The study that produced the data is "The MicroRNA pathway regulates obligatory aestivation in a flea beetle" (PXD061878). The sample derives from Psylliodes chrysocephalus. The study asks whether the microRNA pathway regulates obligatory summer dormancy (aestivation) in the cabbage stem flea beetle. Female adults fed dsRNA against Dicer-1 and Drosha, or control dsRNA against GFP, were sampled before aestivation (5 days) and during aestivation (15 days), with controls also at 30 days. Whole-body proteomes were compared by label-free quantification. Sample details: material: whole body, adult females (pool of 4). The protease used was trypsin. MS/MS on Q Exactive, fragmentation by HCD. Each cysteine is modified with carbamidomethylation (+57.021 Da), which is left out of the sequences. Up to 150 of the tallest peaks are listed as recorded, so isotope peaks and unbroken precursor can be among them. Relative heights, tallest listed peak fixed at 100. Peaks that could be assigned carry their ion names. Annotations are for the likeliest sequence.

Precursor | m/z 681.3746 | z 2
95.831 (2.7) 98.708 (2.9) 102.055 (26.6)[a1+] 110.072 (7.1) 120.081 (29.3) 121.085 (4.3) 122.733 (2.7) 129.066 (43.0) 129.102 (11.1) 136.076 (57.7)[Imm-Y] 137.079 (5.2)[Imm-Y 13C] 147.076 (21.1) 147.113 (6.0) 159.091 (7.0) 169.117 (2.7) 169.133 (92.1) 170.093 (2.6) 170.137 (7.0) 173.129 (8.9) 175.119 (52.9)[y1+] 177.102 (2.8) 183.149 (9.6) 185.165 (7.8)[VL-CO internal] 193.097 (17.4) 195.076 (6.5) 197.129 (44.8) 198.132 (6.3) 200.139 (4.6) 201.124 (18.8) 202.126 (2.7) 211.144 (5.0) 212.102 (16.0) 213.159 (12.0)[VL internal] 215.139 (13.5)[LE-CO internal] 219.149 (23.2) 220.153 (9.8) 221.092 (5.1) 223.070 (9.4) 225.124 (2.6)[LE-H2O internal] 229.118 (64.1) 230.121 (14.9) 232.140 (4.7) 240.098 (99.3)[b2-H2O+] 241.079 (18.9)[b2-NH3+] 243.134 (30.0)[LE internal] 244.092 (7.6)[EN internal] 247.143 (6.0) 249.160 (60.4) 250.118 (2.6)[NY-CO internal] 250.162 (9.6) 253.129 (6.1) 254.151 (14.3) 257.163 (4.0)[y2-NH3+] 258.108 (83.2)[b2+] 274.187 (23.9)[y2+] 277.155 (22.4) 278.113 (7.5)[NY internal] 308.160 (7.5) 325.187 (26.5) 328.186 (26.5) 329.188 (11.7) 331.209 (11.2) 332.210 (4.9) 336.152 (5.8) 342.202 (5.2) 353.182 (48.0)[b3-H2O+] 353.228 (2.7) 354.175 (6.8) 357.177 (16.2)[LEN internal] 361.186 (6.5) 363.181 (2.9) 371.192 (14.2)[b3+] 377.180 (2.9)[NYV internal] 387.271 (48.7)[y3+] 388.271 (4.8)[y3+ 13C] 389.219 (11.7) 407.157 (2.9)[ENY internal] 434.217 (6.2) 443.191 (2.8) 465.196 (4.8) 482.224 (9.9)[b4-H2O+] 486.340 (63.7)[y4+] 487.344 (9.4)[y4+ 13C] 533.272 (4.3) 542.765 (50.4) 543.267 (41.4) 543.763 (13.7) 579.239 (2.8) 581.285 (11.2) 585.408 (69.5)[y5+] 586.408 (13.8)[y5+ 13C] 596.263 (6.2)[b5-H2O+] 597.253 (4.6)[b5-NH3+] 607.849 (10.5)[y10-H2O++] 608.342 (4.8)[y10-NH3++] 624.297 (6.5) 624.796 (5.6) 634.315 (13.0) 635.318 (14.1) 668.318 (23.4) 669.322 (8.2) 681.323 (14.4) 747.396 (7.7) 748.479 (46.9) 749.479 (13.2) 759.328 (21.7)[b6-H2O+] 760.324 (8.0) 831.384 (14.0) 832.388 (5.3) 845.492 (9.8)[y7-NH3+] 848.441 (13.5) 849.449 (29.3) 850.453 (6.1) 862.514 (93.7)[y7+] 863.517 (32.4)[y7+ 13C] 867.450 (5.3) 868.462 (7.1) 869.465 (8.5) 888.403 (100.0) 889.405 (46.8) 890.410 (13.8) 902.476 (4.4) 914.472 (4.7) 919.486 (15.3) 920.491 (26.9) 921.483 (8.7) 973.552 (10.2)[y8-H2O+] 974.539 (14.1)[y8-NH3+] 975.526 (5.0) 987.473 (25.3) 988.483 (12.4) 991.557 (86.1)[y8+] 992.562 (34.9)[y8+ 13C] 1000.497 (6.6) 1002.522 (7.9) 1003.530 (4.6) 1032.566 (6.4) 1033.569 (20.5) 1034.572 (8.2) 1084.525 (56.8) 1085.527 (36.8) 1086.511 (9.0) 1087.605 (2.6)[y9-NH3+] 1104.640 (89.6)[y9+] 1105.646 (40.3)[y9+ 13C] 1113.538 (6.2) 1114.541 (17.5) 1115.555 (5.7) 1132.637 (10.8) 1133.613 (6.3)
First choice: EQLENYVVLVR
Match probability: 0.99
Modified residues: none
Molecular formula: C61H100N16O19
Calculated monoisotopic mass: 1360.7351 Da
Share of listed intensity explained: 43%
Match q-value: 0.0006
Taxon: Psylliodes chrysocephalus
Neutral mass: 1360.735 Da
Stretches of unproven order: E1-Q2, N5-Y6